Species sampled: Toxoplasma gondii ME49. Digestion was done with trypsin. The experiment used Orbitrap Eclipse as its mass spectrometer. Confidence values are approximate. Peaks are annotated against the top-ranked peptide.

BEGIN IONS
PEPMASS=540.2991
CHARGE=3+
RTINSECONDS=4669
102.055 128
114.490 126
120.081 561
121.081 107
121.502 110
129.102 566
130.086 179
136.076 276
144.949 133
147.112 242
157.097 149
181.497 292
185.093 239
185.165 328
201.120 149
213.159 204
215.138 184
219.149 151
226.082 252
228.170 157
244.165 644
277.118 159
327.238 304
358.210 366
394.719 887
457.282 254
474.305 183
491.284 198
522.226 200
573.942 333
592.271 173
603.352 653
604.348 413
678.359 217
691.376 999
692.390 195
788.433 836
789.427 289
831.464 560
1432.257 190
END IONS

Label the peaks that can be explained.
147.112 -> y1 +K | 244.165 -> y2 +P | 358.210 -> y3 +N | 457.282 -> y4 +V | 604.348 -> y5 +F | 691.376 -> y6 +S | 788.433 -> y7 +P | 394.719 -> y7^2 | 228.170 -> b2 +KV | 327.238 -> b3 +V | 474.305 -> b4 +F | 603.352 -> b5 +E | 831.464 -> b7 +LD | 129.102 -> y1-H2O | 130.086 -> y1-NH3 | 157.097 -> internal-PS-CO | 185.093 -> internal-PS | 277.118 -> internal-FE | 102.055 -> immonium E | 120.081 -> immonium F

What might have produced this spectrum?
1) KVVFELDPSFVNPK (99%)

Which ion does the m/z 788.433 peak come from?
Ion: y7. m/z: 788.433. Corresponds to the last 7 residues (PSFVNPK), charge 1+.

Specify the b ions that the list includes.
b2, b3, b4, b5 and b7.